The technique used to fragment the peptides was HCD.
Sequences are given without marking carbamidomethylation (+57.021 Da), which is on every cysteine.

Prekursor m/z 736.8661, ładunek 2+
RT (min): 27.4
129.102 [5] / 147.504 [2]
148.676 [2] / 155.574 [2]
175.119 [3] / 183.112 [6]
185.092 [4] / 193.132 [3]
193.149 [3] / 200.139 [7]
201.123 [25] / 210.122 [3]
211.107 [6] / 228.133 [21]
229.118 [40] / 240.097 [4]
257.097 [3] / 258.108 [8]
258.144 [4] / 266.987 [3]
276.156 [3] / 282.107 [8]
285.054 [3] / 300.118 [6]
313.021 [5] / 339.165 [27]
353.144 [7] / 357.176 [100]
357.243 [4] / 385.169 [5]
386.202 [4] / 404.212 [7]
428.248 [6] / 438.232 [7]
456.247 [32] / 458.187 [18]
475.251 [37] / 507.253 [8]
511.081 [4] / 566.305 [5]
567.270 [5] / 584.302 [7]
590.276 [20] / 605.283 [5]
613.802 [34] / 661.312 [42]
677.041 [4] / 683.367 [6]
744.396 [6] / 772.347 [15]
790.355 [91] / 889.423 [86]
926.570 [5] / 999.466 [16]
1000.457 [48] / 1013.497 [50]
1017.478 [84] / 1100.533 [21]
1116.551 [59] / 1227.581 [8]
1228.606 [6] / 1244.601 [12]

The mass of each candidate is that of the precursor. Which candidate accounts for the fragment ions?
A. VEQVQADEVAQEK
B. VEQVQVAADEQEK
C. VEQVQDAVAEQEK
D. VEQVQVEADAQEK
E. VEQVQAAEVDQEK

Choice D (VEQVQVEADAQEK).

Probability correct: 99%
What each peak is: 357.176 -> b3, 790.355 -> y7, 889.423 -> y8, 1017.478 -> y9, 1116.551 -> y10, 1000.457 -> y9-17, 661.312 -> y6, 229.118 -> b2, 475.251 -> y4, 613.802 -> y11-18^2, 456.247 -> b4, 339.165 -> b3-18, 201.123 -> a2, 228.133 -> internal-QV, 590.276 -> y5, 999.466 -> y9-18, 772.347 -> y7-18, 1244.601 -> y11, 1227.581 -> y11-17, 258.108 -> internal-EQ, 404.212 -> y3, 200.139 -> internal-QV-28, 438.232 -> b4-18, 584.302 -> b5, 428.248 -> a4, 211.107 -> b2-18, 683.367 -> b6, 567.270 -> b5-17, 129.102 -> y1-18, 240.097 -> internal-EQ-18, 386.202 -> y3-18, 258.144 -> y2-18, 276.156 -> y2